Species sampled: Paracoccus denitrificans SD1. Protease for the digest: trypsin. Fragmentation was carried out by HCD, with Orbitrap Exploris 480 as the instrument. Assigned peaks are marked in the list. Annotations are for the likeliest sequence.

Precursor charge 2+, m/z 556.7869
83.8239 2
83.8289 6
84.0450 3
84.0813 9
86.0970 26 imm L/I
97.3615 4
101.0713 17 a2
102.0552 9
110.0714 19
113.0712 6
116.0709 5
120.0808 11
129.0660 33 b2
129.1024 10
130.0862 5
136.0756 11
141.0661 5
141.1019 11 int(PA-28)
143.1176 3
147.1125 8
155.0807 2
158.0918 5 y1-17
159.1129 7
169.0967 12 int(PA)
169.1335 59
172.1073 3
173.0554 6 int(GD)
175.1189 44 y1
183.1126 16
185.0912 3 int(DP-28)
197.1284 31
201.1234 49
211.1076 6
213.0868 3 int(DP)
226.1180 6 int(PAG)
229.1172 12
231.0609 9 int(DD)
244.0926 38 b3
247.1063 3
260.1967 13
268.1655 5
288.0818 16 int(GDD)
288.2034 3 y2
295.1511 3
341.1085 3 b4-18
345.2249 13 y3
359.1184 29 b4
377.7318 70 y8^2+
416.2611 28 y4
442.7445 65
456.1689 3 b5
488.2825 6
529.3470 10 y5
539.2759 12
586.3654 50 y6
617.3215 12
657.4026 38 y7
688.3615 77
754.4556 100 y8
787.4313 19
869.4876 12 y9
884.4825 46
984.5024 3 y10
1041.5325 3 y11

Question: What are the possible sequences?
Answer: AGDDPAGLAGIR (99%)

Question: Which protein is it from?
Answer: Purine nucleoside phosphorylase (Pden_2211, A1B459), residues 82 to 93.

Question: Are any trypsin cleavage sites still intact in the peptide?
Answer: There are none.

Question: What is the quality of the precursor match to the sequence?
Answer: The calculated m/z comes out at 556.7884, for an error of -2.6 ppm.

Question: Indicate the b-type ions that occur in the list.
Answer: b2, b3, b4 and b5.